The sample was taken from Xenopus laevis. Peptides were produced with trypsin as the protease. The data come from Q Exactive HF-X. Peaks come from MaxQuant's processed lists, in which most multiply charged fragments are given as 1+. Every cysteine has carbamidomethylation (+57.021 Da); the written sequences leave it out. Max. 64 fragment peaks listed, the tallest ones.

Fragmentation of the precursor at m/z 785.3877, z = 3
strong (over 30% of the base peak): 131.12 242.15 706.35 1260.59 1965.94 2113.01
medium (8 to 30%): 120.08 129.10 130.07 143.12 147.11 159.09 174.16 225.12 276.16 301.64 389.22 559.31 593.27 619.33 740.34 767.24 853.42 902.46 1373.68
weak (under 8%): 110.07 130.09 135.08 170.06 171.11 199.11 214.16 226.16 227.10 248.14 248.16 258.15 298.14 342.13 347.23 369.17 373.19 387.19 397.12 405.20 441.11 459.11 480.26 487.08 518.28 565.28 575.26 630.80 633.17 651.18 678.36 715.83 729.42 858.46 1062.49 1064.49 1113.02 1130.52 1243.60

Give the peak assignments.
147.11: y1 +K; 276.16: y2 +E; 405.20: y3 +E; 518.28: y4 +I; 619.33: y5 +T; 902.46: y7 +PW; 1062.49: y8 +C; 1260.59: y10 +PT; 630.80: y10++; 1373.68: y11 +L; 1965.94: y17; 2113.01: y18 +F; 242.15: b2 +IQ; 389.22: b3 +F; 129.10: y1-H2O; 130.09: y1-NH3; 258.15: y2-H2O; 387.19: y3-H2O; 225.12: b2-NH3; 214.16: a2; 171.11: internal PT-CO; 199.11: internal PT; 227.10: internal PE; 298.14: internal PEA; 369.17: internal PEAA; 373.19: internal QFP; 593.27: internal PEAASH; 110.07: imm(H); 120.08: imm(F); 159.09: imm(W)

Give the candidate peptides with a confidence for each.
IQFPEAASHLPTCPWTIEEK (very strong, 99%)

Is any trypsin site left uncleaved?
Zero missed sites.

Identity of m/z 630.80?
The annotation at m/z 630.80 is y10++, which stands for the last 10 residues (PTCPWTIEEK), charge 2+.

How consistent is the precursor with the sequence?
The m/z calculates to 785.3877, so the error is 0.0 ppm.

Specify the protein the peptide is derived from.
Cystatin domain-containing protein (XELAEV_18029648mg, A0A974HHY9), residues 442 to 461 (shared; other genes: 3).